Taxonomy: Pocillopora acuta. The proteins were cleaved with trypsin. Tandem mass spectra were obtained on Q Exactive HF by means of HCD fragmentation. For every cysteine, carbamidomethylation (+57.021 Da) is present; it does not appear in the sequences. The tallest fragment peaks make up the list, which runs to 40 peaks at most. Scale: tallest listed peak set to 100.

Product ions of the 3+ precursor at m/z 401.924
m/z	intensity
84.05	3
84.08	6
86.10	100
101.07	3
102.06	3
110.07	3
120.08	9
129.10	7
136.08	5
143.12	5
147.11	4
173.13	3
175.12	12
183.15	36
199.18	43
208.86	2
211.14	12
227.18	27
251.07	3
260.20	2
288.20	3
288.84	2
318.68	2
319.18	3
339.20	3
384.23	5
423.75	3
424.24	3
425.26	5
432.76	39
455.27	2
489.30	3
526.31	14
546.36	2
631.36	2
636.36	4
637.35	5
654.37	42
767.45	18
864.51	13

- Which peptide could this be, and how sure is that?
  LLIPIQTHIR
Reliability: 0.99

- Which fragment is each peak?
  84.05 [immonium Q-NH3], 86.10 [immonium L/I], 101.07 [immonium Q], 110.07 [immonium H], 175.12 [y1], 183.15 [internal IP-CO], 199.18 [a2], 211.14 [internal IP], 227.18 [b2], 288.20 [y2], 288.84 [y7^3+], 318.68 [y5-H2O^2+], 319.18 [y5-NH3^2+], 339.20 [internal PIQ], 384.23 [y6^2+], 423.75 [y7-H2O^2+], 424.24 [y7-NH3^2+], 425.26 [y3], 432.76 [y7^2+], 489.30 [y8^2+], 526.31 [y4], 636.36 [y5-H2O], 637.35 [y5-NH3], 654.37 [y5], 767.45 [y6], 864.51 [y7]